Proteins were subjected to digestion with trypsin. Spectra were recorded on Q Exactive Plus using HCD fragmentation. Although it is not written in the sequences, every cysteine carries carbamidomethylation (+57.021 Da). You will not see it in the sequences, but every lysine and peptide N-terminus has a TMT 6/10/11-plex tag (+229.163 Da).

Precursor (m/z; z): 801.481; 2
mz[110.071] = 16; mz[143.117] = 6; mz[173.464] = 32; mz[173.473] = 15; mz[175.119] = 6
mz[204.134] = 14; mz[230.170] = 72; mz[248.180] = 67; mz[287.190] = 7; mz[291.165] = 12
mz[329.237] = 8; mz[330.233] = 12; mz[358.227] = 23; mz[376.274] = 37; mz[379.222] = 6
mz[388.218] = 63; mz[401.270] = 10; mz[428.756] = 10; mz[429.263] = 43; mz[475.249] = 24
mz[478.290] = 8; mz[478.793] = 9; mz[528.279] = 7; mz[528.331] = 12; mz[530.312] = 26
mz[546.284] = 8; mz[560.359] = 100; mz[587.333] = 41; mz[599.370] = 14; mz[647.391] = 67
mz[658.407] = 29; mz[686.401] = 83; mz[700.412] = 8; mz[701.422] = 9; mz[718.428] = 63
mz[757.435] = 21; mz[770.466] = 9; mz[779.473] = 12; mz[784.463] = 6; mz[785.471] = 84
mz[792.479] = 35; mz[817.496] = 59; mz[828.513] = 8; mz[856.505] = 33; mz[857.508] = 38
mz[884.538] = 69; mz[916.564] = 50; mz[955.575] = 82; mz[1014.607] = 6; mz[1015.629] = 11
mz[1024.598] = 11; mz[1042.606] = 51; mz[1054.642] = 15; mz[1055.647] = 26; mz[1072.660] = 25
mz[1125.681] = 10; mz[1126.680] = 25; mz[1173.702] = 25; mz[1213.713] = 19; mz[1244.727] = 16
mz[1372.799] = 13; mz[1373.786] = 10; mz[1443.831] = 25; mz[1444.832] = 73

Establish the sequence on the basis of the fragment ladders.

At charge 2+, a precursor m/z of 801.481 gives a neutral mass of 1600.947 Da.

In the y series, reading runs from the C-terminus and begins at water plus a proton (19.018):
y1 376.274: +357.256 = K(+229.16)
y3 560.359: +184.085 = a gap consistent with P + S
y4 647.391: +87.032 = S
y5 718.428: +71.037 = A
y6 817.496: +99.068 = V
y7 916.564: +99.068 = V
y8 1015.629: +99.065 = V
y9 1072.660: +57.031 = G
y10 1173.702: +101.042 = T
y11 1244.727: +71.025 = A
MH+ minus the last y ion: 357.23 = a gap consistent with Q, or A + G, after taking off the terminal +229.16

Take a proton (1.007) as the start and read the b series from the N-terminus:
b1 287.190: +286.183 = G with the terminal +229.16
b2 358.227: +71.037 = A
b3 429.263: +71.036 = A
b4 530.312: +101.049 = T
b5 587.333: +57.021 = G
b6 686.401: +99.068 = V
b7 785.471: +99.070 = V
b8 884.538: +99.067 = V
b9 955.575: +71.037 = A
b10 1042.606: +87.031 = S
How far from the last b ion to MH+ minus water? 541.34 = a gap, not read here

That gives GAATGVVVAS<gap 184.085>K; these steps do not settle the rest.

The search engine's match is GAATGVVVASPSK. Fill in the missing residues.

- PS: calculated 184.085, observed 184.085
The peptide's calculated mass is 1600.955 Da.

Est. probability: 0.99
What each peak is:
| m/z | ion |
|---|---|
| 230.170 | whole tag |
| 287.190 | b1 |
| 330.233 | a2 |
| 358.227 | b2 |
| 376.274 | y1 |
| 401.270 | a3 |
| 429.263 | b3 |
| 530.312 | b4 |
| 560.359 | y3 |
| 587.333 | b5 |
| 647.391 | y4 |
| 658.407 | a6 |
| 686.401 | b6 |
| 700.412 | y5-H2O |
| 718.428 | y5 |
| 785.471 | b7 |
| 792.479 | parent-H2O++ |
| 817.496 | y6 |
| 884.538 | b8 |
| 916.564 | y7 |
| 955.575 | b9 |
| 1014.607 | a10 |
| 1015.629 | y8 |
| 1024.598 | b10-H2O |
| 1042.606 | b10 |
| 1054.642 | y9-H2O |
| 1072.660 | y9 |
| 1173.702 | y10 |
| 1244.727 | y11 |